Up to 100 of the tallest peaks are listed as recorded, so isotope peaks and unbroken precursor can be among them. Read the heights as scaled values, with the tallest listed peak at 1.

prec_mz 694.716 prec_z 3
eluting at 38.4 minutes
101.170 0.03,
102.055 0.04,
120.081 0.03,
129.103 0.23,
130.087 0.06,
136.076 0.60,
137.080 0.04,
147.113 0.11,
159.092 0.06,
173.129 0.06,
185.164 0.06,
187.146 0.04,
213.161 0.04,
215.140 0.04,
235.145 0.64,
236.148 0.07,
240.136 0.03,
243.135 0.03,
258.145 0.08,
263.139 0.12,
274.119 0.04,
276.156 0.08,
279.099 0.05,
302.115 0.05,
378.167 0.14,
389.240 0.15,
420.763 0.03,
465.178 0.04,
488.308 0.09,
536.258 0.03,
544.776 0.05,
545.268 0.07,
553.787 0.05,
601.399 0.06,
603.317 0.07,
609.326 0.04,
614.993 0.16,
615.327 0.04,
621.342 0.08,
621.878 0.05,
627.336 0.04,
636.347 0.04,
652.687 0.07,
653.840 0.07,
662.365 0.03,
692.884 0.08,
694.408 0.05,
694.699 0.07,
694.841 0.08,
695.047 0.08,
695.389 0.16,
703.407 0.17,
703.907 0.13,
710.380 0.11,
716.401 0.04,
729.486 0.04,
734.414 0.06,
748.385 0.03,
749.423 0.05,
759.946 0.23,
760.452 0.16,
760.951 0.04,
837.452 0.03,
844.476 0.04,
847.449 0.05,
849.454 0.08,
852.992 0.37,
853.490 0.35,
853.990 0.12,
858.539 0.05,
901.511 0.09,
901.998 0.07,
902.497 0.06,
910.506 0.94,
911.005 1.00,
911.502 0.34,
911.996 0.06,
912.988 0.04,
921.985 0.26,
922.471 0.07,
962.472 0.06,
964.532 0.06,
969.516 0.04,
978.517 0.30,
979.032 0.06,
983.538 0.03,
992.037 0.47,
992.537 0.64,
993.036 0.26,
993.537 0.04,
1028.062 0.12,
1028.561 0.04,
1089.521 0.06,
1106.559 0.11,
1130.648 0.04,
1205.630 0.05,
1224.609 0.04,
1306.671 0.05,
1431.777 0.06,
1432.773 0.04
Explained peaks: y1 147.113, y2 276.156, y3 389.240, y4 488.308, y5 601.399, y6 729.486, y7 858.539, y10++ 621.878, y11++ 703.407, y12++ 759.946, y13++ 852.992, y14++ 910.506, y15++ 992.037, b2 263.139, b3 378.167, b9 1224.609, b13++ 847.449, y1-H2O 129.103, y1-NH3 130.087, y2-H2O 258.145, y7-H2O++ 420.763, y13-NH3++ 844.476, y14-H2O++ 901.511, y14-NH3++ 901.998, a2 235.145, int(LV-CO) 185.164, int(LV) 213.161, int(LE-CO) 215.140, int(LE) 243.135, int(DW-CO) 274.119, int(YD) 279.099, int(DW) 302.115, int(YDW) 465.178, imm E 102.055, imm Y 136.076, imm W 159.092, imm Y M+1 137.080, a2 M+1 236.148, y11++ M+1 703.907, y12++ M+1 760.452, y12++ M+2 760.951, y13++ M+1 853.490, y13++ M+2 853.990, y14-NH3++ M+1 902.497, y14++ M+1 911.005, y14++ M+2 911.502, y14++ M+3 911.996, y15++ M+1 992.537, y15++ M+2 993.036, y15++ M+3 993.537
Rank 1: VYDWLYRIDEKLVLEK (very strong)
Modified residues: none; Theoretical neutral mass: 2081.1197 Da; Intensity explained: 72%; Cleavages seen: 13 of 15; Protein: Hydroxyethylthiazole kinase (thiM, Q6LY53); Protein positions: 243-258

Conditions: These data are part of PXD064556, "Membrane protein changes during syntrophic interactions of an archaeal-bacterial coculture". Species in the dataset: Nitratidesulfovibrio vulgaris str. Hildenborough and Methanococcus maripaludis S2. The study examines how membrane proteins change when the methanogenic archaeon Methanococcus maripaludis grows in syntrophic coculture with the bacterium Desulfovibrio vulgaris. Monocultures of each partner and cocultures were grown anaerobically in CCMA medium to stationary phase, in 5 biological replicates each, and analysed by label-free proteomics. Sample conditions: treatment: monoculture; material: whole cells; medium: CCMA medium, anaerobic, 37 °C; time: stationary phase. Proteins were digested with trypsin. Tandem mass spectra were obtained on Orbitrap Exploris 480 by means of HCD fragmentation.